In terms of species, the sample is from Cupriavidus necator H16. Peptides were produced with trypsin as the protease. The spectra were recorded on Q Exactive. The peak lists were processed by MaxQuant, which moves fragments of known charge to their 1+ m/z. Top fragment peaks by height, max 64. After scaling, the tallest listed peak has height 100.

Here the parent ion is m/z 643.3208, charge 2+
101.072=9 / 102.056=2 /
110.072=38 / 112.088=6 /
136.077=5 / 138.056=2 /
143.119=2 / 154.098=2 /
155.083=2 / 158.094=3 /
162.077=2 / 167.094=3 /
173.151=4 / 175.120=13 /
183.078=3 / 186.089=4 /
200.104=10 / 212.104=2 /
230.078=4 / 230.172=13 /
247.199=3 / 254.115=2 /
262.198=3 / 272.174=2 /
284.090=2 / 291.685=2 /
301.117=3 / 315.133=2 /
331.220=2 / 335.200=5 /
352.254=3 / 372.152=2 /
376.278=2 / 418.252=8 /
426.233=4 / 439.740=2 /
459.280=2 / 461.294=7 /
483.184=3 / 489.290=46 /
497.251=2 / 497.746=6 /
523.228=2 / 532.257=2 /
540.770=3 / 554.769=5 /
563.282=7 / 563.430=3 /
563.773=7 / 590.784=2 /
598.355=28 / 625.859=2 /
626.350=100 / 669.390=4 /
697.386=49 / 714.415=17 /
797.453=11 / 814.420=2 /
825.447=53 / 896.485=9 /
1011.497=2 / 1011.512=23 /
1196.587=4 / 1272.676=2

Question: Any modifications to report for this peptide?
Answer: Yes, record a TMT 6/10/11-plex tag on the N-terminus.

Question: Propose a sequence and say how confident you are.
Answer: (+229.16)-TSAHAQADNAA
P(correct): 0.99

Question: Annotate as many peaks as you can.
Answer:
101.072: immonium Q
110.072: immonium H
158.094: int. NA-CO
186.089: int. NA
200.104: int. AQ
230.078: int. DN
230.172: tag ion
301.117: int. ADN
315.133: int. QAD
331.220: b1
372.152: y4-H2O
418.252: b2
439.740: b7-H2O^2
461.294: a3
489.290: b3
497.251: b8-H2O^2
497.746: b8-NH3^2
554.769: b9-NH3^2
563.282: b9^2
598.355: a4
626.350: b4
669.390: a5
697.386: b5
797.453: a6
825.447: b6
896.485: b7
1011.512: b8
1196.587: b10

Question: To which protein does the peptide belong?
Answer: Putative component of transporter, tripartite tricarboxylate transport (TTT) family (H16_A3720, Q0K5E5), residues 494 to 504.

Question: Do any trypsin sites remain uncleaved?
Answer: The peptide contains none.

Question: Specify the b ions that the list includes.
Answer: b1, b2, b3, b4, b5, b6, b7, b8, b9 and b10.